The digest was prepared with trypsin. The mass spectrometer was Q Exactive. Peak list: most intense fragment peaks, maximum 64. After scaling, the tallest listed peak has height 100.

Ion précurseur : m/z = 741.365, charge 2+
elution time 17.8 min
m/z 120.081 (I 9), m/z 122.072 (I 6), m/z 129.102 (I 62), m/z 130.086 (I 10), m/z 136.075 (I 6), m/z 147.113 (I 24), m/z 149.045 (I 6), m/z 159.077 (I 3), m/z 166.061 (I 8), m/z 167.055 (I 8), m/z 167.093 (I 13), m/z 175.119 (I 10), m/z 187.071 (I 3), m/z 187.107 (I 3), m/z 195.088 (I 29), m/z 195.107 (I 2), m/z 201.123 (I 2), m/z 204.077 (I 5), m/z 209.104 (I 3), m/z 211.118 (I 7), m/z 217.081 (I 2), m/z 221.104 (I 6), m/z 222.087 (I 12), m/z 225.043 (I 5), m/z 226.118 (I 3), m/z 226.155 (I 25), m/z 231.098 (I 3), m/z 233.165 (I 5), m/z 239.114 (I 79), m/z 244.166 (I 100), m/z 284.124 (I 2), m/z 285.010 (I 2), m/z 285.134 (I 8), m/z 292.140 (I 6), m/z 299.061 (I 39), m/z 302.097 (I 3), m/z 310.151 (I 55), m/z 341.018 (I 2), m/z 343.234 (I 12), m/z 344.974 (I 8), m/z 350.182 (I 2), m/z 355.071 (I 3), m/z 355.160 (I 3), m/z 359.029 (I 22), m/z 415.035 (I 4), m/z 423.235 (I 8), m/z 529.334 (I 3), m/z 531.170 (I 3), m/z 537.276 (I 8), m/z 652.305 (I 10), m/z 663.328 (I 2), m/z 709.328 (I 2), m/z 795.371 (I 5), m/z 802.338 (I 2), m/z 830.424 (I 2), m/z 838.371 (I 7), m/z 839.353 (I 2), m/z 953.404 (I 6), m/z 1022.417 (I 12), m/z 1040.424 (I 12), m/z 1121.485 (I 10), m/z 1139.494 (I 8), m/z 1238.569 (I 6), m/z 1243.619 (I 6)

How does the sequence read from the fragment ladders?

Precursor (2+) at m/z 741.365: neutral mass 1480.715 Da.

y ions, from the C-terminus, starting at water plus a proton (19.018):
y1 147.113: +128.095 = K
y2 244.166: +97.053 = P
y3 343.234: +99.068 = V
y5 529.334: +186.100 = tentatively S + V, order unknown
y? 830.424: +301.090 = tentatively D + W, order unknown
y? 1243.619: +413.195 = an unread stretch
What is left from the last y ion to MH+: 238.10 = tentatively H + T, order unknown

Beginning at a proton (1.007), read the b ions from the N-terminus:
b2 239.114: +238.107 = tentatively H + T, order unknown
b3 310.151: +71.037 = A
b4 423.235: +113.084 = L/I
b5 537.276: +114.041 = N
b6 652.305: +115.029 = D
b7 709.328: +57.023 = G
b8 838.371: +129.043 = E
b9 953.404: +115.033 = D
b10 1040.424: +87.020 = S
b11 1139.494: +99.070 = V
b12 1238.569: +99.075 = V
What remains between the final b ion and the whole peptide (MH+, less water)? 225.14 = tentatively K + P, order unknown

Reading, N- to C-terminus: [238.107 Da]ALNDGEDSVVPK (unresolved stretches are given as masses). Mass does not tell L from I, so L stands for either.

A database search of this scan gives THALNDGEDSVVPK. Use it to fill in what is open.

238.107: TH, 238.107 by calculation
Calculated mass 1480.716 Da; observed 1480.715 Da.

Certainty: confident
Peak annotations: {"129.102": "y1-H2O", "130.086": "y1-NH3", "147.113": "y1", "159.077": "GE-CO internal", "187.071": "GE internal", "187.107": "SV internal", "209.104": "HA internal", "211.118": "a2", "221.104": "b2-H2O", "226.155": "y2-H2O", "239.114": "b2", "244.166": "y2", "292.140": "b3-H2O", "302.097": "DGE internal", "310.151": "b3", "343.234": "y3", "423.235": "b4", "529.334": "y5", "537.276": "b5", "652.305": "b6", "709.328": "b7", "830.424": "y8", "838.371": "b8", "953.404": "b9", "1022.417": "b10-H2O", "1040.424": "b10", "1121.485": "b11-H2O", "1139.494": "b11", "1238.569": "b12", "1243.619": "y12"}